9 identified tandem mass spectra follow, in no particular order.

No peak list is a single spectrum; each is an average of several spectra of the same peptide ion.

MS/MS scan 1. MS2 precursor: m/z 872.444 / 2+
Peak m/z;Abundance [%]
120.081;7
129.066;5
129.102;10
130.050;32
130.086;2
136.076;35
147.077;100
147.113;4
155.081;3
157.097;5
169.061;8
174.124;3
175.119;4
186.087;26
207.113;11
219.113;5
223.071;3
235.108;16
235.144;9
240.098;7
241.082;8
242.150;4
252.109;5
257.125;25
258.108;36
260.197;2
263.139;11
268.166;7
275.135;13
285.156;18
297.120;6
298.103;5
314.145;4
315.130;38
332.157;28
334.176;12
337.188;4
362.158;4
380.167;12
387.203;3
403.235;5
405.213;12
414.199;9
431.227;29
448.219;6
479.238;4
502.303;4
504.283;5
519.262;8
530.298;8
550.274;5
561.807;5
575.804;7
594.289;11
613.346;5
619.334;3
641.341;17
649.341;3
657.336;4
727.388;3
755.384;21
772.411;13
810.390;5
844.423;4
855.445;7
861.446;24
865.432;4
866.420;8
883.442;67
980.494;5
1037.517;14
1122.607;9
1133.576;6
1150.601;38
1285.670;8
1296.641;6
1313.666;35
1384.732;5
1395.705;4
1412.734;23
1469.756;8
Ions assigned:
147.08  y1 +Q
275.14  y2 +Q
332.16  y3 +G
431.23  y4 +V
594.29  y5 +Y
861.45  y8 +PGL
235.11  b2 +SF
334.18  b3 +V
405.21  b4 +A
504.28  b5 +V
641.34  b6 +H
755.38  b7 +N
883.44  b8 +Q
980.49  b9 +P
1037.52  b10 +G
519.26  b10++
1150.60  b11 +L
575.80  b11++
1313.67  b12 +Y
657.34  b12++
1412.73  b13 +V
1469.76  b14 +G
129.07  y1-H2O
130.05  y1-NH3
257.13  y2-H2O
258.11  y2-NH3
314.15  y3-H2O
315.13  y3-NH3
414.20  y4-NH3
844.42  y8-NH3
387.20  b4-H2O
865.43  b8-H2O
866.42  b8-NH3
1133.58  b11-NH3
1296.64  b12-NH3
1395.71  b13-NH3
207.11  a2
613.35  a6
727.39  a7
855.45  a8
1122.61  a11
1285.67  a12
1384.73  a13
129.10  int(VG-CO)
155.08  int(PG)
157.10  int(VG)
186.09  int(GQ)
235.14  int(YV-CO)
252.11  int(HN)
263.14  int(YV)
268.17  int(PGL)
285.16  int(VGQ)
380.17  int(HNQ)
448.22  int(YVGQ)
479.24  int(VHNQ)
530.30  int(PGLYV)
120.08  immonium F
136.08  immonium Y
Candidates, best first: {"SFVAVHNQPGLYVGQQ": "very high"}
Theoretical neutral mass: 1742.8740 Da
Share of listed intensity explained: 89%
Bonds covered: 14 of 15
Source protein: Outer membrane protein Slp (slp, P37194)

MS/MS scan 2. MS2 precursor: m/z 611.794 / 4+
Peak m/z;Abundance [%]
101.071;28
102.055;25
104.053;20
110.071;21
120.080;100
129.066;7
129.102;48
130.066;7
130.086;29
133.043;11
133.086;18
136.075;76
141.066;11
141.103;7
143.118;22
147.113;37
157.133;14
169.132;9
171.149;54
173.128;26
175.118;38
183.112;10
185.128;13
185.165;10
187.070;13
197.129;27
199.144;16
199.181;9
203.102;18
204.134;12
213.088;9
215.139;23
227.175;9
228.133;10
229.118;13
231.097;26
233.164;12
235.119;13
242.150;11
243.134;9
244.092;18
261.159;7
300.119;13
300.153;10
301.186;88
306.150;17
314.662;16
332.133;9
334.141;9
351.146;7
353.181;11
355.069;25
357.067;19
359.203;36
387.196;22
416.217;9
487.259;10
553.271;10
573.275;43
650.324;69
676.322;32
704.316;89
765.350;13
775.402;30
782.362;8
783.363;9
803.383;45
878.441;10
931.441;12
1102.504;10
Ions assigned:
147.11  y1 +K
204.13  y2 +G
301.19  y3 +P
416.22  y4 +D
553.27  y5 +H
650.32  y6 +P
765.35  y7 +D
878.44  y8 +L
387.20  b3 +RTE
573.28  b4 +W
704.32  b5 +M
803.38  b6 +V
129.10  y1-H2O
130.09  y1-NH3
1102.50  b9-H2O
359.20  a3
676.32  a5
157.13  int(LA-CO)
185.13  int(LA)
187.07  int(AD)
203.10  int(TE-CO)
213.09  int(DP)
229.12  int(LD)
231.10  int(TE)
233.16  int(FL-CO)
235.12  int(PH)
261.16  int(FL)
300.15  int(LAD)
334.14  int(ADF)
102.06  immonium E
104.05  immonium M
110.07  immonium H
120.08  immonium F
Candidates, best first: {"RTEWMVTESLADFLDPHDPGK": "very high"}
Theoretical neutral mass: 2443.1478 Da
Share of listed intensity explained: 59%
Bonds covered: 12 of 20
Source protein: tRNA U34 carboxymethyltransferase (cmoB, P76291)

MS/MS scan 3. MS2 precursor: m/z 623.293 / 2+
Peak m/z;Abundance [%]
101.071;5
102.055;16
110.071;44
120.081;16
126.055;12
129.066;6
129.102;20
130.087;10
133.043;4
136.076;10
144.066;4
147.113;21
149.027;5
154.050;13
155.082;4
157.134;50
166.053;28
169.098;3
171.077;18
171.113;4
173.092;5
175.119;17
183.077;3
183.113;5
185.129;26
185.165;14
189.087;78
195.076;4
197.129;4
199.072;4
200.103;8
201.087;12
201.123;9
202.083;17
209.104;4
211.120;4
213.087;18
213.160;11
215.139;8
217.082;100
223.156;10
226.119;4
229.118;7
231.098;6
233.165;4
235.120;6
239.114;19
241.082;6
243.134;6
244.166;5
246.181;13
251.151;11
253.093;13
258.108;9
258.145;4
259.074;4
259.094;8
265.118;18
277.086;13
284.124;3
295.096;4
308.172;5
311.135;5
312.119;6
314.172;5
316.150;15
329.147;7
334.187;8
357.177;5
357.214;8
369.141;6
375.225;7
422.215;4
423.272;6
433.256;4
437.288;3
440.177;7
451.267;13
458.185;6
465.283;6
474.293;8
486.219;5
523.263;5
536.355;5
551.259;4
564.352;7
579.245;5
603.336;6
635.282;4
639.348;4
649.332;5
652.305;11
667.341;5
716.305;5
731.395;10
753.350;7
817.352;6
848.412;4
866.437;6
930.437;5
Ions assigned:
166.05  y1 +M[Oxidation]
295.10  y2 +E
579.25  y5 +IGN
716.31  y6 +H
817.35  y7 +T
930.44  y8 +L
217.08  b2 +SE
316.15  b3 +V
667.34  b6 +LTH
231.10  y2-CH4SO
277.09  y2-H2O
652.31  y6-CH4SO
753.35  y7-CH4SO
866.44  y8-CH4SO
199.07  b2-H2O
649.33  b6-H2O
189.09  a2
639.35  a6
308.17  int(HIG)
422.22  int(HIGN)
451.27  int(VLTH)
465.28  int(LTHI)
102.06  immonium E
110.07  immonium H
Candidates, best first: {"SEVLTHIGNEM[Oxidation]": "very high"}
Theoretical neutral mass: 1244.5707 Da
Share of listed intensity explained: 37%
Bonds covered: 7 of 10
Source protein: PTS system galactitol-specific EIIA component (gatA, P69828)

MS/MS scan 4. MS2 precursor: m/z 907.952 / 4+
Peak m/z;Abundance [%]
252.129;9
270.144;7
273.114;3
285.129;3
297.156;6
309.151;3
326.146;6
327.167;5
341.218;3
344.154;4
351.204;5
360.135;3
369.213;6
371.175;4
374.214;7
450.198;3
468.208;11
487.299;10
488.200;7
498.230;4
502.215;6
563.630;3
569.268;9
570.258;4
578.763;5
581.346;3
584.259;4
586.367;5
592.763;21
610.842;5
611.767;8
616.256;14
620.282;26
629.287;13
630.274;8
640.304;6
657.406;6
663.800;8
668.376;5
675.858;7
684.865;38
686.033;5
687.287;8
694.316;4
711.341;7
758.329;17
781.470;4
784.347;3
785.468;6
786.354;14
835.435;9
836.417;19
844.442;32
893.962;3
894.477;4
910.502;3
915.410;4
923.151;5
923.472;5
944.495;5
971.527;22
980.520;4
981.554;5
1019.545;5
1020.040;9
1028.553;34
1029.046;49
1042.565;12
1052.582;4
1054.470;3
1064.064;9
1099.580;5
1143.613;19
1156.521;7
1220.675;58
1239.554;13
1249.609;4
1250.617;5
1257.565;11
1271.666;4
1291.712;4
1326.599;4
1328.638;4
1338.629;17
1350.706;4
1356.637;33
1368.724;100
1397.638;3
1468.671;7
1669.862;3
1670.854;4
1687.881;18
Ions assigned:
374.21  y3 +AQR
487.30  y4 +L
586.37  y5 +V
657.41  y6 +A
785.47  y7 +Q
971.53  y9 +GE
1042.57  y10 +A
1143.61  y11 +T
1271.67  y12 +Q
1368.72  y13 +P
684.87  y13++
1350.71  y13-H2O
675.86  y13-H2O++
309.15  int(PQT-H2O)
327.17  int(PQT)
584.26  int(PQTAGE)
Candidates, best first: {"RGFVGC[Carbamidomethyl]ARHFIEC[Carbamidomethyl]VQN[Deamidated]QTVPQTAGEQAVLAQR": "high"}
Theoretical neutral mass: 3627.7787 Da
Share of listed intensity explained: 26%
Bonds covered: 10 of 31
Source protein: Putative oxidoreductase YceM (yceM, P75931)

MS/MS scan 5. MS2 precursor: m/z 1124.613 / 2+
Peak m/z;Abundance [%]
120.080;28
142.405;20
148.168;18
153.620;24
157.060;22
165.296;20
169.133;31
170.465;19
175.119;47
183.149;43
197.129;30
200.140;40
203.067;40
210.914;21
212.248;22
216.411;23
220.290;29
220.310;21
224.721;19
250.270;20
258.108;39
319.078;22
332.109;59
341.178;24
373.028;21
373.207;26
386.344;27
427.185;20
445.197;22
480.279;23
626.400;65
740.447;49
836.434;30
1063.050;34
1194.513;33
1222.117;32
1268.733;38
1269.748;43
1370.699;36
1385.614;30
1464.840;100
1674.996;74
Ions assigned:
175.12  y1 +R
626.40  y5
740.45  y6 +N
1268.73  y11
1464.84  y13 +PV
1675.00  y15 +PL
203.07  b2 +SD
332.11  b3 +E
445.20  b4 +L
427.19  b4-H2O
1269.75  y11 isotope
Candidates, best first: {"SDELEPLPVSLTNLNPQIIR": "high"}
Theoretical neutral mass: 2247.2111 Da
Share of listed intensity explained: 40%
Bonds covered: 9 of 19
Source protein: Multiphosphoryl transfer protein 2 (ptsA, P32670)

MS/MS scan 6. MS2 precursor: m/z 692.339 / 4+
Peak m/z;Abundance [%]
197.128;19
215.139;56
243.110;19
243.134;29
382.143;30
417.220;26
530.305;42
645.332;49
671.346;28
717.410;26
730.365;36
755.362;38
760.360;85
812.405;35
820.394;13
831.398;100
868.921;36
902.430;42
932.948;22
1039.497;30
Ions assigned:
417.22  y3 +NQR
530.31  y4 +L
645.33  y5 +D
760.36  y6 +D
831.40  y7 +A
902.43  y8 +A
730.37  b6
1039.50  b9 +PPD
755.36  b13++
868.92  b15++ +LN
932.95  b16++ +Q
243.11  int(NQ)
Candidates, best first: {"SLRVNC[Carbamidomethyl]PPDQRDALNQAADDLNQR": "high"}
Theoretical neutral mass: 2765.3263 Da
Share of listed intensity explained: 69%
Bonds covered: 10 of 23
Source protein: Cell division protein ZapA (zapA, P0ADS2)

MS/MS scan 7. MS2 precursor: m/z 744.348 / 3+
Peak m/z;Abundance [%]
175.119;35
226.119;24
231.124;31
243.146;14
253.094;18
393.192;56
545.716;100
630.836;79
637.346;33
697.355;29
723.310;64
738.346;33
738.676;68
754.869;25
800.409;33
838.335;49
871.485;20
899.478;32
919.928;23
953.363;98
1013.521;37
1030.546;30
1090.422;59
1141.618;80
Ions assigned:
175.12  y1 +R
393.19  y3 +MS
723.31  y7
838.34  y8 +D
953.36  y9 +D
1090.42  y10 +H
545.72  y10++
637.35  b5
800.41  b6 +Y
899.48  b7 +V
1013.52  b8 +N
1141.62  b9 +K
697.36  b11++ +HD
754.87  b12++ +D
919.93  b16++
630.84  b10-H2O++
871.49  a7
738.35  p-H2O+++
738.68  p-NH3+++
243.15  int(NK)
253.09  int(HD)
Candidates, best first: {"RYGFIYVNKHDDGTGDMSR": "very high"}
Theoretical neutral mass: 2230.0225 Da
Share of listed intensity explained: 92%
Bonds covered: 10 of 18
Source protein: 6-phospho-beta-glucosidase BglA (bglA, Q46829)

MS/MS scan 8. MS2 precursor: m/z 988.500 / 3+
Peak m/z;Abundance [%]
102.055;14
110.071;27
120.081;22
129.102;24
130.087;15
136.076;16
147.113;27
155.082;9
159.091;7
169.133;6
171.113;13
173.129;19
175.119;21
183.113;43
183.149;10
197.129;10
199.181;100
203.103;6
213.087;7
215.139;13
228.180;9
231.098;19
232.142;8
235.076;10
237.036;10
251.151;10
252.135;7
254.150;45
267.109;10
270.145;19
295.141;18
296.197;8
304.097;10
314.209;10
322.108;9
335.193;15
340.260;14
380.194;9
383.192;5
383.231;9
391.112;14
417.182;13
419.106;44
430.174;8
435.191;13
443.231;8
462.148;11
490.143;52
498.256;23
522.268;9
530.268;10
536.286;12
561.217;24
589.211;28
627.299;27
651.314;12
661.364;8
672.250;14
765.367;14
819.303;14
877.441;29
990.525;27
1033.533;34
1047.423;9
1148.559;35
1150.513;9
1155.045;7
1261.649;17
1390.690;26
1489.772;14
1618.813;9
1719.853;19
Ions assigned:
147.11  y1 +K
335.19  y3 +ST
498.26  y4 +Y
627.30  y5 +E
877.44  y7 +LH
1033.53  y9 +GV
1148.56  y10 +D
1261.65  y11 +I
1390.69  y12 +E
1618.81  y14 +EV
1719.85  y15 +T
129.10  y1-H2O
130.09  y1-NH3
296.20  int(LLS-H2O)
304.10  int(SSM[Oxidation]-H2O)
314.21  int(LLS)
322.11  int(SSM[Oxidation])
340.26  int(ILL)
380.19  int(LHE)
430.17  int(HEY)
435.19  int(LSSM[Oxidation])
102.06  immonium E
110.07  immonium H
136.08  immonium Y
Candidates, best first: {"RILLSSM[Oxidation]PGCAVTEVEIDGVLHEYSTK": "high"}
Theoretical neutral mass: 2962.4780 Da
Share of listed intensity explained: 35%
Bonds covered: 11 of 26
Source protein: DNA-directed RNA polymerase subunit alpha (rpoA, P0A7Z4)

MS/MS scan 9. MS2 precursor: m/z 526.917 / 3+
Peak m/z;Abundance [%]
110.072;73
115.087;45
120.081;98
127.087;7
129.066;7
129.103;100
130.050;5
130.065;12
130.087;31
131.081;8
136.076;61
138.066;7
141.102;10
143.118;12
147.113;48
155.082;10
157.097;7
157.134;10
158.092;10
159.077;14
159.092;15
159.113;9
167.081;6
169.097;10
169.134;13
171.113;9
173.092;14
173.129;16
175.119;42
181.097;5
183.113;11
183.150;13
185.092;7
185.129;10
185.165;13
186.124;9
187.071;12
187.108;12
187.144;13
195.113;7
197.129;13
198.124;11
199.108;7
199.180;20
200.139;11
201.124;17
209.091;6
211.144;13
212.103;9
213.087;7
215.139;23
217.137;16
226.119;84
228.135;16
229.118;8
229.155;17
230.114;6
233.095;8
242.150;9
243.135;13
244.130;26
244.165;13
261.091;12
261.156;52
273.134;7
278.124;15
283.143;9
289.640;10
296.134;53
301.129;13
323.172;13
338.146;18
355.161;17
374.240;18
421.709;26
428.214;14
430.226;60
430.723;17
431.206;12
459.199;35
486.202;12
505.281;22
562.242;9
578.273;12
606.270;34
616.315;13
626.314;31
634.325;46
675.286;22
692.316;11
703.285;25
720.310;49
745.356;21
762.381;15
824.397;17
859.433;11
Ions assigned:
147.11  y1 +K
261.16  y2 +N
131.08  y2++
374.24  y3 +I
505.28  y4 +M
634.33  y5 +E
762.38  y6 +Q
859.43  y7 +P
430.23  y7++
159.08  b2 +SA
296.13  b3 +H
459.20  b4 +Y
606.27  b5 +F
720.31  b6 +N
129.10  y1-H2O
130.09  y1-NH3
244.13  y2-NH3
616.32  y5-H2O
745.36  y6-NH3
421.71  y7-NH3++
278.12  b3-H2O
703.29  b6-NH3
431.21  a4
578.27  a5
692.32  a6
198.12  int(PQ-CO)
200.14  int(IN-CO)
212.10  int(NP)
226.12  int(PQ)
228.14  int(IN)
233.10  int(EM-CO)
261.09  int(EM)
273.13  int(HY-CO)
301.13  int(HY)
355.16  int(PQE)
486.20  int(PQEM)
562.24  int(HYFN)
110.07  immonium H
120.08  immonium F
136.08  immonium Y
430.72  y7++ isotope
Candidates, best first: {"SAHYFNPQEMINK": "very high"}
Theoretical neutral mass: 1577.7297 Da
Share of listed intensity explained: 63%
Bonds covered: 11 of 12

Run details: The material is from Escherichia coli. Fragmentation = HCD.